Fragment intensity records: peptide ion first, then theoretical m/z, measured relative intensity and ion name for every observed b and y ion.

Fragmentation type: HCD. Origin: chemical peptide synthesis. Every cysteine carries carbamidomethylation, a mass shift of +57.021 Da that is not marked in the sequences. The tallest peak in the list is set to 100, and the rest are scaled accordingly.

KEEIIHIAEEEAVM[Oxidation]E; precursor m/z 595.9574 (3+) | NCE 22
148.060	21	y1
295.096	53	y2
394.164	6	y3
432.253	1	b7^2
467.771	1	b8^2
500.271	1	b4
532.293	2	b9^2
596.814	8	b10^2
613.356	1	b5
661.335	16	b11^2
696.854	86	b12^2
746.388	100	b13^2
750.414	1	b6
819.906	31	b14^2
863.499	1	b7
934.536	1	b8

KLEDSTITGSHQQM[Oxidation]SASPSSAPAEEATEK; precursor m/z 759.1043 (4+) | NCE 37
147.113	7	y1
242.186	5	b2
276.155	6	y2
371.229	7	b3
377.203	13	y3
437.711	37	y8^2
444.737	2	b8^2
448.240	16	y4
486.256	10	b4
524.916	2	b14^3
573.288	3	b5
577.283	15	y5
585.293	3	b11^2
606.616	2	b17^3
608.788	2	y12^2
649.323	7	b12^2
674.336	13	b6
706.325	21	y6
713.352	18	b13^2
777.362	29	y7
786.870	11	b14^2
787.420	13	b7
830.386	8	b15^2
865.904	6	b16^2
874.415	100	y8
886.405	2	b26^3
888.467	5	b8
909.420	14	b17^2
945.452	11	y9
1032.484	13	y10
1080.497	1	b21^2
1119.516	9	y11
1169.580	5	b11
1216.569	6	y12
1297.638	6	b12
1303.601	2	y13
1425.697	1	b13

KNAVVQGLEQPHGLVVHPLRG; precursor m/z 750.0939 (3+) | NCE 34
232.140	25	y2
243.145	30	b2
314.182	24	b3
345.224	8	y3
413.251	34	b4
442.277	100	y4
470.267	9	b9^2
512.319	16	b5
542.822	33	y10^2
579.336	72	y5
591.349	41	y11^2
678.405	56	y6
679.862	12	b13^2
697.399	15	b7
736.404	10	b14^2
777.473	54	y7
804.952	33	y15^2
868.981	32	y16^2
890.557	20	y8
918.516	34	y17^2
939.526	12	b9
947.578	84	y9
968.050	12	y18^2
1003.568	11	y19^2
1060.590	20	y20^2
1067.584	11	b10
1084.637	22	y10
1181.690	85	y11

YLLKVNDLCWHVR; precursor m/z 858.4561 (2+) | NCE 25
175.119	20	y1
274.187	9	y2
277.155	46	b2
390.239	19	b3
411.246	17	y3
518.334	20	b4
597.326	16	y4
599.793	4	y9^2
617.402	38	b5
663.840	68	y10^2
720.382	98	y11^2
731.445	11	b6
757.356	24	y5
776.924	9	y12^2
846.472	28	b7
870.440	41	y6
959.556	9	b8
985.467	20	y7
1099.510	92	y8
1119.587	6	b9
1198.579	100	y9
1305.666	9	b10
1326.674	31	y10
1439.758	10	y11
1442.725	5	b11
1541.793	9	b12

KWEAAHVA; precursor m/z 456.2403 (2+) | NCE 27
189.123	17	y2
299.153	2	y6^2
315.182	3	b2
326.182	11	y3
362.182	100	b6^2
397.219	3	y4
411.716	28	b7^2
444.224	3	b3
468.257	9	y5
586.298	21	b5
597.299	25	y6
723.357	56	b6
783.378	44	y7

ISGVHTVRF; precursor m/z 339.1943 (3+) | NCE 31
166.086	20	y1
247.640	10	b5^2
322.187	12	y2
330.185	65	y5^2
421.256	15	y3
494.272	18	b5
522.303	100	y4
659.362	69	y5

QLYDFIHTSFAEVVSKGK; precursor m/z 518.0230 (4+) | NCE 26
147.113	1	y1
204.134	7	y2
210.134	2	y4^2
242.150	10	b2
259.668	19	y5^2
309.203	25	y6^2
332.229	5	y3
373.724	8	y7^2
405.213	1	b3
409.243	5	y8^2
419.261	61	y4
430.566	10	y12^3
459.229	1	b7^2
468.261	11	y13^3
482.777	4	y9^2
517.284	31	y14^3
518.330	100	y5
526.293	4	y10^2
555.626	63	y15^3
576.817	13	y11^2
609.981	72	y16^3
617.398	33	y6
626.803	3	b10^2
641.660	3	b17^3
645.346	22	y12^2
647.675	4	y17^3
662.322	6	b11^2
667.309	2	b5
701.888	6	y13^2
726.843	12	b12^2
746.441	9	y7
817.478	4	y8
832.936	8	y15^2
914.467	3	y16^2
964.546	1	y9

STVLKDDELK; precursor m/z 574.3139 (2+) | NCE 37
147.113	92	y1
189.087	89	b2
260.197	74	y2
288.155	50	b3
374.198	12	y6^2
389.239	19	y3
401.239	10	b4
430.740	22	y7^2
480.274	18	y8^2
504.266	38	y4
529.334	2	b5
530.798	9	y9^2
619.293	77	y5
644.361	6	b6
747.388	100	y6
759.388	13	b7
860.472	97	y7
888.431	16	b8
959.541	32	y8
1001.515	2	b9
1060.589	2	y9

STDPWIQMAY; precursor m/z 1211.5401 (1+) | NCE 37
182.081	30	y1
189.087	6	b2
253.118	25	y2
304.114	55	b3
384.159	5	y3
401.167	100	b4
587.246	67	b5
700.330	38	b6
828.389	9	b7

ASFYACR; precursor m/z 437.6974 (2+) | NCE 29
159.076	13	b2
175.119	9	y1
285.129	3	y4^2
306.145	2	b3
335.150	7	y2
358.663	4	y5^2
406.187	65	y3
569.250	100	y4
716.318	51	y5
803.350	14	y6

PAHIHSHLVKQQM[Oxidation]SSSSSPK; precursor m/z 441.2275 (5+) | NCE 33
122.586	2	y2^2
147.113	22	y1
166.102	3	y3^2
169.097	11	b2
209.618	2	y4^2
244.166	100	y2
253.134	3	y5^2
306.156	15	b3
331.198	34	y3
331.519	3	b9^3
390.699	47	b7^2
418.230	42	y4
419.240	12	b4
447.241	34	b8^2
459.590	3	b12^3
496.775	15	b9^2
505.262	50	y5
537.612	7	b14^3
556.299	14	b5
566.623	5	b15^3
592.294	18	y6
605.790	5	y11^2
643.331	8	b6
655.324	6	y12^2
679.326	13	y7
688.881	6	b12^2
780.390	7	b7
780.396	7	y14^2
992.542	4	b9

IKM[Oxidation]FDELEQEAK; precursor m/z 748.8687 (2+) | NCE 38
147.113	84	y1
218.150	75	y2
242.186	100	b2
347.193	21	y3
389.222	17	b3
475.251	68	y4
604.294	49	y5
717.378	53	y6
780.360	14	b6
846.420	47	y7
961.447	55	y8
1108.516	98	y9
1255.551	18	y10